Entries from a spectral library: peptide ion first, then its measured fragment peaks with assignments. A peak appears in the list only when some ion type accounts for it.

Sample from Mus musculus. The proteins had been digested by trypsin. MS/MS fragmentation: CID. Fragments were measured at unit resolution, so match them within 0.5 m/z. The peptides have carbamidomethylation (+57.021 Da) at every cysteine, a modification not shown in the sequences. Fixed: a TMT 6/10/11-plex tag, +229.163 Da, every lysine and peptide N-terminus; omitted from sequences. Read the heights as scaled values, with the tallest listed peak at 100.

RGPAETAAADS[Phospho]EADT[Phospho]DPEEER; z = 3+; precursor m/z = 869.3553
m=585.56 i=79 b(10)^2+
m=635.80 i=9 y(10)^2+
m=659.16 i=77 y(5)
m=684.24 i=17 b(12)-98^2+
m=774.28 i=18 y(6)
m=775.17 i=6 y(6) M+1
m=777.77 i=40 b(14)-98^2+
m=826.68 i=35 b(14)^2+
m=857.26 i=25 y(7)-98
m=925.70 i=100 b(16)-98^2+
m=974.72 i=33 b(16)^2+
m=1054.45 i=7 b(9)
Probability: 0.98

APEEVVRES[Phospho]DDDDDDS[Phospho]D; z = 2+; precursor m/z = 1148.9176
m=656.28 i=22 b(4)
m=719.80 i=41 b(11)-98^2+
m=777.15 i=46 b(12)-98^2+
m=777.87 i=32 y(7)-98
m=834.90 i=80 b(13)-98^2+
m=854.14 i=29 b(6)
m=883.90 i=69 b(13)^2+
m=949.88 i=100 b(15)-98^2+ or y(16)-98^2+
m=1010.36 i=27 b(7)
m=1060.10 i=45 y(9)-98
m=1139.37 i=22 b(8)
m=1140.33 i=12 b(8) M+1
m=1208.50 i=24 b(9)-98
m=1323.41 i=14 b(10)-98
m=1421.54 i=21 b(10)
m=1422.48 i=17 b(10) M+1
m=1898.39 i=23 y(16)-98
Probability: 0.99